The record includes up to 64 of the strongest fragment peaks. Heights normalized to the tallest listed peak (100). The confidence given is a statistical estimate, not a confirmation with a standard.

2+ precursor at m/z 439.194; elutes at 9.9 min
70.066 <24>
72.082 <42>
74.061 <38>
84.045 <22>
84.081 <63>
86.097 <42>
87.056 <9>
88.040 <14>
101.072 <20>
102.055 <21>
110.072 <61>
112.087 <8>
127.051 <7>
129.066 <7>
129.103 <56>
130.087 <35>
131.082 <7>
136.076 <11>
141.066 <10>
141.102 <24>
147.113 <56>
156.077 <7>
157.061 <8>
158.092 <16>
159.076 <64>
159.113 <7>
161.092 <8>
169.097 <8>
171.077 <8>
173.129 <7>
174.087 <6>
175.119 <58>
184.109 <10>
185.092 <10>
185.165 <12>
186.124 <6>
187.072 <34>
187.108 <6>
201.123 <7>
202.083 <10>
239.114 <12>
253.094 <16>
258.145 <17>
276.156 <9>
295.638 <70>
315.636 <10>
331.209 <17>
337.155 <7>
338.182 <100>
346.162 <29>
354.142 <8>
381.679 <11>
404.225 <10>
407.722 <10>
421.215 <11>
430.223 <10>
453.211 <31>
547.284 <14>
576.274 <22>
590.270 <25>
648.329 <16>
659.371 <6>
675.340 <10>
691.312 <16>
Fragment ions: 74.061 = imm(T); 88.040 = a1; 110.072 = imm(H); 112.087 = imm(R-17); 136.076 = imm(Y); 158.092 = y1-17; 159.076 = a2; 175.119 = y1; 187.072 = b2; 239.114 = internal TH; 253.094 = internal HD; 295.638 = y4(2+); 337.155 = y5-18(2+); 338.182 = y2; 346.162 = y5(2+); 354.142 = internal THD; 381.679 = y6(2+); 453.211 = y3; 590.270 = y4; 691.312 = y5
Proposed peptide: DATHDYR [99%]
Modified residues: none
Theoretical neutral mass: 876.3726 Da
Explained intensity: 46%
Bonds covered: 6 of 6
Source protein: Amyloid-beta-like protein (apl-1, Q10651)
Location: 344-350
Measured neutral mass: 876.373 Da

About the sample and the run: Species in the dataset: Caenorhabditis elegans and Homo sapiens. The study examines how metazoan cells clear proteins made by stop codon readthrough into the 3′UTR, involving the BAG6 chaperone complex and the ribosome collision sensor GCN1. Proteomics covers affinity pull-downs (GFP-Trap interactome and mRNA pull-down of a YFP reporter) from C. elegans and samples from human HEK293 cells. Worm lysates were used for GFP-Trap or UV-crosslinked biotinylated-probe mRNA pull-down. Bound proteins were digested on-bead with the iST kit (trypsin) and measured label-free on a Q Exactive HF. The proteins underwent trypsin digestion. The fragmentation method was HCD, and the measurements were made on Q Exactive HF.